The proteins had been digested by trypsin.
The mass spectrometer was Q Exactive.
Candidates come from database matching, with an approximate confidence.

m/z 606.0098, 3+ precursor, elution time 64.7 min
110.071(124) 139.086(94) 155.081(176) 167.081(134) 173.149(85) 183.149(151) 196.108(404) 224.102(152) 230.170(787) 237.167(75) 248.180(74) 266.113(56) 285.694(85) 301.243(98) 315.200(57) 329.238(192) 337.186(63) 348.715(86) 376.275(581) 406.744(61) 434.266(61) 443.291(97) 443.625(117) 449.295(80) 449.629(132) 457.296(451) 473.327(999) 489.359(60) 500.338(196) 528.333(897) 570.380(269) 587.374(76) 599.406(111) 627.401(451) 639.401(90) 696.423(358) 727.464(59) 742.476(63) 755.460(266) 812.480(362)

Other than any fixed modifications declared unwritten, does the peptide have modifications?
Yes. To report: a TMT 6/10/11-plex tag on the N-terminus, phosphorylation on S10 and a TMT 6/10/11-plex tag on K13.

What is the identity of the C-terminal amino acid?
Lysine (K).

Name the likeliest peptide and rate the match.
[+229.1629]-VQAVQGPLGS[+79.9663]PPK[+229.1629] (0.99)

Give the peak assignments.
internal GP = 155.081, intact tag = 230.170, y2++ = 237.167, y3++ = 285.694, a1 = 301.243, b1 = 329.238, y5-H3PO4++ = 348.715, y1 = 376.275, b2 = 457.296, y2 = 473.327, a3 = 500.338, b3 = 528.333, y3 = 570.380, a4 = 599.406, b4 = 627.401, y4-H3PO4 = 639.401, y5-H3PO4 = 696.423, a5 = 727.464, b5 = 755.460, b6 = 812.480

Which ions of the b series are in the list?
b1, b2, b3, b4, b5 and b6.

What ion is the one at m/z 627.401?
Assignment for m/z 627.401: b4, i.e. the first 4 residues (VQAV), charge 1+.